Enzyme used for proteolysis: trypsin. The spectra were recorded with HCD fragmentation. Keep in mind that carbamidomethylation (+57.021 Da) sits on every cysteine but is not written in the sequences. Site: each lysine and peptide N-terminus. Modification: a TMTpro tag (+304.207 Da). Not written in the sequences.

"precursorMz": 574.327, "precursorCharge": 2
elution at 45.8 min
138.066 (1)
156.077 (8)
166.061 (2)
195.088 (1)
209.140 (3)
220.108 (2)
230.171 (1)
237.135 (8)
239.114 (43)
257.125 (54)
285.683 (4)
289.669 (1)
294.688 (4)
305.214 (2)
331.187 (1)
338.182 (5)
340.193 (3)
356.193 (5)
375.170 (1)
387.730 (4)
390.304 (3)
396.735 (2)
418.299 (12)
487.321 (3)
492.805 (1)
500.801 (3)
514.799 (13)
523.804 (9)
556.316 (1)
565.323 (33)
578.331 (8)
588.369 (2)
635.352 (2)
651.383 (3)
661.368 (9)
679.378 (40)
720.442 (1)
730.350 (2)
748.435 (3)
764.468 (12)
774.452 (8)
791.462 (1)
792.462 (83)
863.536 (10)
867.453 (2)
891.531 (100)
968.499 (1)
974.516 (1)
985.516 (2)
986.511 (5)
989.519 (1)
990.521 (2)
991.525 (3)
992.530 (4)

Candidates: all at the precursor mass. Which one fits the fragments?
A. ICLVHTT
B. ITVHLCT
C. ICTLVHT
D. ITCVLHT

ICTLVHT, option C. The counts of b and y ions that match are 4 for A, 3 for B, 9 for C and 6 for D.

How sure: firm, 99%
Fragment assignments: 209.14 is internal-VH-28, 237.14 is internal-VH, 239.11 is y2-18, 257.13 is y2, 305.21 is whole tag, 338.18 is y3-18, 356.19 is y3, 375.17 is internal-CTL, 390.30 is a1, 418.30 is b1, 514.80 is b6(2+), 565.32 is p-18(2+), 578.33 is b2, 651.38 is a3, 661.37 is b3-18, 679.38 is b3, 730.35 is y6, 764.47 is a4, 774.45 is b4-18, 792.46 is b4, 863.54 is a5, 891.53 is b5